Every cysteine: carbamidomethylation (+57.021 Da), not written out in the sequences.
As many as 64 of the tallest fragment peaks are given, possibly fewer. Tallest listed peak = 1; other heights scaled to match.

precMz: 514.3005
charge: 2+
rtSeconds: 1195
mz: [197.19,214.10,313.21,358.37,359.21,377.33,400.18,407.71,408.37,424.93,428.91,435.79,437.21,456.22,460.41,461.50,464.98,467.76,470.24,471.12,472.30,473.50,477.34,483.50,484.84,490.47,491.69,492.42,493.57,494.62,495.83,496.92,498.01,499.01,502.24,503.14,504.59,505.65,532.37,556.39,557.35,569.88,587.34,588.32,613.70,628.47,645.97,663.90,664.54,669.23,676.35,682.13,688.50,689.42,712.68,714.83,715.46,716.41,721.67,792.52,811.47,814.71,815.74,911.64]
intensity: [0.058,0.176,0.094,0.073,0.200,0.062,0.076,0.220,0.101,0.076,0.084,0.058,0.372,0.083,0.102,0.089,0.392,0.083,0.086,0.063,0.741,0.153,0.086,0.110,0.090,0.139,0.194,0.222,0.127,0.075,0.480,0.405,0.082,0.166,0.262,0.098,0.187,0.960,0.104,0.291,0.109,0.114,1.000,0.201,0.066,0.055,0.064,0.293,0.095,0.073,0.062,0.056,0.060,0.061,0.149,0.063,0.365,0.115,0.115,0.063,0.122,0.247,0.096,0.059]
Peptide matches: {"VNVKDLPSR": "near certain"}
Modified residues: none; Precursor mass error: +4.1 ppm; Explained intensity: 43%; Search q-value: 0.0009; Source protein: Uncharacterized protein (Tb07.22O10.840, Q57XL0); Precursor neutral mass: 1026.586 Da; Residues the ladder does not order: P7-R9
Fragment assignments:
y_5: 587.34
parent-H2O 2+: 505.65
y_4: 472.30
y_8 2+: 464.98
y_6: 715.46
b_5: 556.39
y_5 iso1: 588.32
y_3: 359.21
b_2: 214.10
y_6 iso1: 716.41
b_5 iso1: 557.35
b_3: 313.21
y_6 2+: 358.37
y_8-NH3: 911.64
b_2-NH3: 197.19

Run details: Sample source (organism): Trypanosoma brucei. Sample details: material: cell lysate; treatment: affinity pull-down with TbUMSBP2 bait; extract: high-salt eluate, SDS-PAGE gel band, tryptic digest. Proteins were digested with trypsin. Instrument and fragmentation method: LTQ Orbitrap, CID. Expect fragment mass errors of up to 0.5 m/z.